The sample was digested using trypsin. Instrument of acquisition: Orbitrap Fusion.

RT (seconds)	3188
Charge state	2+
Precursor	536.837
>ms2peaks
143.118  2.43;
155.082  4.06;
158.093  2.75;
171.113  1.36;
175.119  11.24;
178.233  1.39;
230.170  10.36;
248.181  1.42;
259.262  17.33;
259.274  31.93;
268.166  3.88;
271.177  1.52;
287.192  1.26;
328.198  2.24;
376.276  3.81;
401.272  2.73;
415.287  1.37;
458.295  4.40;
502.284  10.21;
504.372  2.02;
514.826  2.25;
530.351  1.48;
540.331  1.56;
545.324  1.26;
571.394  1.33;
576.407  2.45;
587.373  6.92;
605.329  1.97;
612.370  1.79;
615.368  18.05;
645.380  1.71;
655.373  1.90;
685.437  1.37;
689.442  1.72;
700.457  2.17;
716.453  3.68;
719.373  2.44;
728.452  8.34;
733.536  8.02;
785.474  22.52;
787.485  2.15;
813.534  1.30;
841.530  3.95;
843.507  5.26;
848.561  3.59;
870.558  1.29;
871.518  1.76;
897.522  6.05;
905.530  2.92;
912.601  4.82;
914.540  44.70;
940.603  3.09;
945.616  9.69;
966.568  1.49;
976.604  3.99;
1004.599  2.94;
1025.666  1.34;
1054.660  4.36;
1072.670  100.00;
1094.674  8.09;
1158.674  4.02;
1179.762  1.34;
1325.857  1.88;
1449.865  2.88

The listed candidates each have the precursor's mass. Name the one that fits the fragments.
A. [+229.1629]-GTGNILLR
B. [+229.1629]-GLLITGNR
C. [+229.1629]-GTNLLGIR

Answer C: [+229.1629]-GTNLLGIR. Compare the matched b and y ions: 4 for A, 2 for B and 8 for C.

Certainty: confident, 99%
Interpreted peaks:
y1	175.119
y5	571.394
y6	685.437
b1	287.192
b3	502.284
b4	615.368
b5	728.452
b6	785.474
y1-NH3	158.093
y2-NH3	271.177
y3-NH3	328.198
a4	587.373
a5	700.457
parent	1072.670
cleaved tag	230.170